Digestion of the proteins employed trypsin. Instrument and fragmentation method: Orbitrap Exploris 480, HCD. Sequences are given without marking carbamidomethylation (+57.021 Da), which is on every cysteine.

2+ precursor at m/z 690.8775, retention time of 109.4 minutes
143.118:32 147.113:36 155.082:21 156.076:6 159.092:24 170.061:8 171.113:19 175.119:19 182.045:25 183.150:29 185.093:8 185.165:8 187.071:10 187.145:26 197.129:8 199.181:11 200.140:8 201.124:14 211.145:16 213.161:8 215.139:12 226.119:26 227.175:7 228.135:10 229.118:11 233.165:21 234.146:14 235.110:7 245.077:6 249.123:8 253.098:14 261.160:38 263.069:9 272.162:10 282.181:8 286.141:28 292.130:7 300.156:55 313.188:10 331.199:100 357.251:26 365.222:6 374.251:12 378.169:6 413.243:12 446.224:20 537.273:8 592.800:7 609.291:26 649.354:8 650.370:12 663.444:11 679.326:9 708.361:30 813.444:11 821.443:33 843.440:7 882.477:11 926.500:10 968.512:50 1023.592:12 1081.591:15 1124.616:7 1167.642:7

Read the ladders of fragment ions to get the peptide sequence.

Given a precursor m/z of 690.8775 and a charge of 2+, the neutral mass equals 1379.740 Da.

y ladder (C-terminus first), start = water + proton (19.018):
y1 147.113: +128.095 = K
y2 234.146: +87.033 = S
y3 331.199: +97.053 = P
y4 446.224: +115.025 = D
y5 609.291: +163.067 = Y
y6 708.361: +99.070 = V
y7 821.443: +113.082 = L/I
y8 968.512: +147.069 = F
y9 1081.591: +113.079 = L/I
Last y ion to MH+: 299.16 = maybe L/I + W; order not shown

From the N-terminus, the b series, with one proton (1.007) as its origin:
b(n) 187.071: +186.064 = maybe W, or A + D, or E + G; order not shown
b(n) 300.156: +113.085 = L/I
b(n) 413.243: +113.087 = L/I

These singly charged ions give only part of the sequence: <gap 186.064>LLFLVYDPSK. L is written for L/I.

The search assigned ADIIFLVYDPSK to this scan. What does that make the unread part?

186.064 = AD (calculated 186.064)
Whole peptide: calculated 1379.734 Da, measured 1379.740.

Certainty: firm
Peak annotations:
147.11 y1
187.07 b2
234.15 y2
272.16 a3
300.16 b3
313.19 y3-H2O
331.20 y3
378.17 int(VYD)
413.24 b4
446.22 y4
609.29 y5
708.36 y6
821.44 y7
968.51 y8
1081.59 y9